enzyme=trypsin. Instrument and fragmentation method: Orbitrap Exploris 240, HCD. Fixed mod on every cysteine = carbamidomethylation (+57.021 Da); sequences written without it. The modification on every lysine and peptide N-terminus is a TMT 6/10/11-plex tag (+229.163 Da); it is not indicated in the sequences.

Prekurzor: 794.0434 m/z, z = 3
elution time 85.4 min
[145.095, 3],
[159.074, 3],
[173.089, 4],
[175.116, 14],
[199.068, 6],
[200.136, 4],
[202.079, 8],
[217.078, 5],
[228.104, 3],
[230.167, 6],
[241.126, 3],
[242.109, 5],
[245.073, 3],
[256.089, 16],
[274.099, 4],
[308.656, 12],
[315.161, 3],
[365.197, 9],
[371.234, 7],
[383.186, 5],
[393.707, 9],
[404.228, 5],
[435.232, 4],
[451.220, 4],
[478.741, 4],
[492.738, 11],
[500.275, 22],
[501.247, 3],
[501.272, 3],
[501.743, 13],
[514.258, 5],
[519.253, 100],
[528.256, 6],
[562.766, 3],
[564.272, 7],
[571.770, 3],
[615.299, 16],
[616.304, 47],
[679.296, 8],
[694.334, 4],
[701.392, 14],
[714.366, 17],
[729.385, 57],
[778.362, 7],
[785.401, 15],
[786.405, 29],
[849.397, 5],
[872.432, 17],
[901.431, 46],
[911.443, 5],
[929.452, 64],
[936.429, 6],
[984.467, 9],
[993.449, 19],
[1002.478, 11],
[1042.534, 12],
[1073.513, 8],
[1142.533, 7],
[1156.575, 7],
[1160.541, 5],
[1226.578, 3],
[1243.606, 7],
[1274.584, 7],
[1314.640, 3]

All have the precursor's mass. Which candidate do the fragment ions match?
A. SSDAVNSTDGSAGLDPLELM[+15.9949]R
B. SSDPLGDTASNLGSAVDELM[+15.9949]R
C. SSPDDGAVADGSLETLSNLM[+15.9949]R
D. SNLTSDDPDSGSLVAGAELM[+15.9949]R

SSDPLGDTASNLGSAVDELM[+15.9949]R, candidate B. The number of matched b and y ions is 5 for A, 18 for B, 4 for C and 3 for D.

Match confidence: 99%
Annotation: 519.253: b3, 929.452: y9-CH4SO, 729.385: b5, 616.304: b4, 901.431: b7, 786.405: b6, 500.275: y4-CH4SO, 993.449: y9, 714.366: y6-CH4SO, 872.432: y8-CH4SO, 256.089: internal GDT-H2O, 615.299: y5-CH4SO, 785.401: y7-CH4SO, 701.392: a5, 175.116: y1, 1042.534: y10-CH4SO, 1002.478: b8, 984.467: b8-H2O, 202.079: internal SN, 679.296: y5, 1073.513: b9, 1243.606: y12-CH4SO, 564.272: y4, 778.362: y6, 1156.575: y11-CH4SO, 1142.533: b10-H2O, 371.234: y3-CH4SO, 1274.584: b11, 199.068: internal DT-H2O, 230.167: cleaved tag, 936.429: y8, 404.228: b2, 383.186: internal DPLG, 1160.541: b10, 217.078: internal DT, 849.397: y7, 173.089: internal TA, 274.099: internal GDT, 435.232: y3, 145.095: internal TA-CO, 159.074: internal AS, 245.073: internal DE, 501.247: b3-H2O, 1314.640: y13-CH4SO, 315.161: internal SNL